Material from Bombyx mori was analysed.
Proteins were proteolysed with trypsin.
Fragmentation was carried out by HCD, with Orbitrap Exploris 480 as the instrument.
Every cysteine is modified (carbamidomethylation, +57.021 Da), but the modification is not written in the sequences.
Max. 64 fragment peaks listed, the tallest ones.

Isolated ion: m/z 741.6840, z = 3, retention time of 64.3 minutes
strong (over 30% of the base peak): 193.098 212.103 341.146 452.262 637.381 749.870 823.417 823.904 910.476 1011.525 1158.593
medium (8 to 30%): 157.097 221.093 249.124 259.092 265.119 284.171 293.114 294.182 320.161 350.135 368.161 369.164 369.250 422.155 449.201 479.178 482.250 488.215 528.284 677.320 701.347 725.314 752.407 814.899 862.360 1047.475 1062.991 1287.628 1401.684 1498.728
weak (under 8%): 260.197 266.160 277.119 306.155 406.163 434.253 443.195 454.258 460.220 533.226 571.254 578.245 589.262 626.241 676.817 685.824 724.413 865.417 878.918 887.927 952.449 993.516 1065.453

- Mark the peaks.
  {"284.17": "y2", "452.26": "y4", "637.38": "y6", "752.41": "y7", "910.48": "y9", "1011.53": "y10", "1158.59": "y11", "1287.63": "y12", "1401.68": "y13", "701.35": "y13++", "1498.73": "y14", "749.87": "y14++", "887.93": "y16++", "952.45": "y17++", "157.10": "b2", "320.16": "b3", "449.20": "b4", "578.25": "b5", "725.31": "b6", "1065.45": "b9", "266.16": "y2-H2O", "434.25": "y4-H2O", "993.52": "y10-H2O", "814.90": "y15-NH3++", "878.92": "y16-H2O++", "193.10": "int. GY-CO", "212.10": "int. PN", "221.09": "int. GY", "249.12": "int. FT", "259.09": "int. EE", "265.12": "int. YE-CO", "277.12": "int. EF", "293.11": "int. YE", "306.16": "int. PAH", "341.15": "int. PNE", "350.14": "int. GYE", "406.16": "int. EEF", "422.16": "int. YEE", "479.18": "int. GYEE", "488.22": "int. EFPN", "589.26": "int. PNEFT"}

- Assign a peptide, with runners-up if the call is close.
  VGYEEFPNEFTSADGKPAHK
Confidence in the match: 99%